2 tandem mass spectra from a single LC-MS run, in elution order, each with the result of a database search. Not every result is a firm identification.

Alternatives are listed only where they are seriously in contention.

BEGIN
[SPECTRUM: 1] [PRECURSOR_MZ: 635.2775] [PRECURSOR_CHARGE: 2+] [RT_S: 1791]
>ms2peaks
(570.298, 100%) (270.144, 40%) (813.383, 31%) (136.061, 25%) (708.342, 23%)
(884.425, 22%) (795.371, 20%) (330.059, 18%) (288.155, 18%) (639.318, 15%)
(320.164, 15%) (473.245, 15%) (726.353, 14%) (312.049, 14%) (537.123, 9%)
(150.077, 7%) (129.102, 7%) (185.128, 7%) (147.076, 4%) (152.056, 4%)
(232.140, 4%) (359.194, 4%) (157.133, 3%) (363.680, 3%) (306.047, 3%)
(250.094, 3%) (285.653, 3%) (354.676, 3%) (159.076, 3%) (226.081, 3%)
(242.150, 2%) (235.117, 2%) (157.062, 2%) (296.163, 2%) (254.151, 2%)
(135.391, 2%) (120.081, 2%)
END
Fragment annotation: y2+ +GR = 232.140, y5+ +PGS = 473.245, y6+ +P = 570.298, y6++ = 285.653, b3+ +SSL = 288.155, b4+ +A = 359.194, y7-H3PO4+ = 639.318, y7-H3PO4++ = 320.164, y8-H3PO4+ = 726.353, y8-H3PO4++ = 363.680, y9-H3PO4+ = 813.383, y10-H3PO4+ = 884.425, b2-H2O+ = 157.062, b3-H2O+ = 270.144, a2+ = 147.076, int(LA-CO) = 157.133, int(AS) = 159.076, int(LA) = 185.128
ID: SSLASSS(+79.97)PPGSGR - 85%
Modifications: phosphorylation on S7; Calculated monoisotopic mass: 1268.5398 Da; Mass error: +0.5 ppm

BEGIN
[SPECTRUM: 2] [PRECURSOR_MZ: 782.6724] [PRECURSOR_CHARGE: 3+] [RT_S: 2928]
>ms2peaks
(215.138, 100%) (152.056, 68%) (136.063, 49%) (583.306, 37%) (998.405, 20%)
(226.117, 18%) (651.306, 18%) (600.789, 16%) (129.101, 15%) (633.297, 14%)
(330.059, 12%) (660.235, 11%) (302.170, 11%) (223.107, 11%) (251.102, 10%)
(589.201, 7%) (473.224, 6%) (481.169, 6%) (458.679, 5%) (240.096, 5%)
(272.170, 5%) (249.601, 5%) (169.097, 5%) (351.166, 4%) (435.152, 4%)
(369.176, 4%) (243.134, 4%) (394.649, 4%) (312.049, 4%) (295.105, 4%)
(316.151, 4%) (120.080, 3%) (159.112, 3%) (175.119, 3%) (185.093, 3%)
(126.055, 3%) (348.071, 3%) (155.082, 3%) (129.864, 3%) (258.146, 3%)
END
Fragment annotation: y2+ +PV = 215.138, y3+ +S = 302.170, y6+ +PPS = 583.306, b5+ = 589.201, b6+ +A = 660.235, b2-H2O+ = 240.096, b9-NH3+ = 998.405, int(PAG) = 226.117, int(PPSS) = 369.176
ID: QENC(+57.02)GAQQVPAGPGTST(+79.97)PPSSPV - 35%; QENC(+57.02)GAQQVPAGPGTS(+79.97)TPPSSPV - 15%; QENC(+57.02)GAQQVPAGPGT(+79.97)STPPSSPV - 5%
The fragments leave the site open.

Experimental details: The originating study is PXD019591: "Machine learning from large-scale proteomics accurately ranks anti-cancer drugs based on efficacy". The biological material was derived from Homo sapiens. Sample details: material: cancer cell line. Peptides were generated by digestion with trypsin. Acquisition was done on Q Exactive Plus.